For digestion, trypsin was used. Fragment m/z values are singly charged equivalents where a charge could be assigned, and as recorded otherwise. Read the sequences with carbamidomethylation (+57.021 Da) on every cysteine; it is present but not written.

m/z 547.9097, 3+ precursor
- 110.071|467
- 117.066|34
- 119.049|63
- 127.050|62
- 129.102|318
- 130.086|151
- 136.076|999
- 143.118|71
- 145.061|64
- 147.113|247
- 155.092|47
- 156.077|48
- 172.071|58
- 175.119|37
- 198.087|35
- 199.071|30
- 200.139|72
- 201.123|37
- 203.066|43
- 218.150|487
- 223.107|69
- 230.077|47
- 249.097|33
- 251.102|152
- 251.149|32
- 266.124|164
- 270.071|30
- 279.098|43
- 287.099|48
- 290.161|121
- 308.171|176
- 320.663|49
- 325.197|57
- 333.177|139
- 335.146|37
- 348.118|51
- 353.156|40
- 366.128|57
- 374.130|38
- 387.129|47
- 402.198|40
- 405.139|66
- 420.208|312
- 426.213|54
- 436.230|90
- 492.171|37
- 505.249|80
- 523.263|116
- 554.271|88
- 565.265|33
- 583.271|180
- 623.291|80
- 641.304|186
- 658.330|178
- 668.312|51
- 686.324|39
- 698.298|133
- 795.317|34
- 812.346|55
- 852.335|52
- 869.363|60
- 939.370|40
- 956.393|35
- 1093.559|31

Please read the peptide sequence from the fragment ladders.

The precursor at m/z 547.9097 with charge 3+ has a neutral mass of 1640.707 Da.

y series | from C-terminus | start H2O + H+ (19.018):
y1 147.113: +128.095 = K
y2 218.150: +71.037 = A
y3 333.177: +115.027 = D
y4 420.208: +87.031 = S
y5 583.271: +163.063 = Y
y6 698.298: +115.027 = D
y7 812.346: +114.048 = N
y8 869.363: +57.017 = G
y9 956.393: +87.030 = S
MH+ exceeds the last y ion by 685.32, corresponding to a gap of unknown composition

b ladder (N-terminus first), start = proton (1.007):
b 308.171: +307.164 = a gap of unknown composition
b 436.230: +128.059 = Q
b 523.263: +87.033 = S
b 686.324: +163.061 = Y

Partial sequence: <gap 307.164>QSYSGNDYSDAK.

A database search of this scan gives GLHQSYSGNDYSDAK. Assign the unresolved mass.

GLH weighs 307.164, for the gap of 307.164.
Its calculated mass is 1640.707 Da, and the precursor gives 1640.707.

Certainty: 99%
Peak labels:
136.076,Y immonium
218.150,y2
110.071,H immonium
129.102,y1-H2O
420.208,y4
147.113,y1
583.271,y5
658.330,a6
308.171,b3
266.124,internal HQ
251.102,internal SY
130.086,y1-NH3
333.177,y3
698.298,y6
290.161,b3-H2O
523.263,b5
436.230,b4
505.249,b5-H2O
200.139,y2-H2O
143.118,a2
223.107,internal SY-CO
145.061,internal SG
127.050,internal SG-H2O
869.363,y8
172.071,internal GN
366.128,internal DYS
812.346,y7
852.335,y8-NH3
348.118,internal DYS-H2O
668.312,b6-H2O
287.099,internal GND
230.077,internal ND
203.066,internal SD
279.098,internal DY
353.156,internal HQS
402.198,y4-H2O
939.370,y9-NH3
686.324,b6
374.130,internal SGND
335.146,internal HQS-H2O
201.123,y2-NH3
956.393,y9
117.066,internal SG-CO
795.317,y7-NH3
565.265,y5-H2O
251.149,internal LH